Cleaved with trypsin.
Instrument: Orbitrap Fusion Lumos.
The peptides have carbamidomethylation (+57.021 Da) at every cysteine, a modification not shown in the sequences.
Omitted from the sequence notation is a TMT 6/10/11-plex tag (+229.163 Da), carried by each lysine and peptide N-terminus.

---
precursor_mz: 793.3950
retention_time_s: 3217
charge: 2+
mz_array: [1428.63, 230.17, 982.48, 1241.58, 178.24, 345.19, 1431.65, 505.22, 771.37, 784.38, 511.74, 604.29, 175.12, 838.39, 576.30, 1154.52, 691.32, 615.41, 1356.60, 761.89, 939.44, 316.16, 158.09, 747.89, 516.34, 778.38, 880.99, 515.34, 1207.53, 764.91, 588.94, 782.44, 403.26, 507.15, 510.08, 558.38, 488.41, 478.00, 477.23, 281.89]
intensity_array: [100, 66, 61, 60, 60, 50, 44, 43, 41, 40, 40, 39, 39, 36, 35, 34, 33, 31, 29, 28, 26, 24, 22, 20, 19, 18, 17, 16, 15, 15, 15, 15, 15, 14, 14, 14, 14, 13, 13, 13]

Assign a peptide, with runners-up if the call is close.
DCVSFTTNVSAR
Estimated confidence: very strong, 99%

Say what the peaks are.
175.12 = y1 +R, 982.48 = y9, 1241.58 = y11 +CV, 345.19 = b1 +D, 505.22 = b2 +C, 604.29 = b3 +V, 691.32 = b4 +S, 838.39 = b5 +F, 939.44 = b6 +T, 1154.52 = b8 +TN, 158.09 = y1-NH3, 316.16 = y3-NH3, 477.23 = a2, 576.30 = a3, 784.38 = precursor-H2O 2+, 230.17 = intact tag

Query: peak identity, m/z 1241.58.
Identity of m/z 1241.58: y11 - the last 11 residues (CVSFTTNVSAR), charge 1+.

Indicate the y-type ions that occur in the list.
y1, y9 and y11.

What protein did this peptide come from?
Ankyrin 3 (ANK3, A0ABI7YPN3), residues 1281 to 1292.

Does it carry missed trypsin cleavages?
Zero.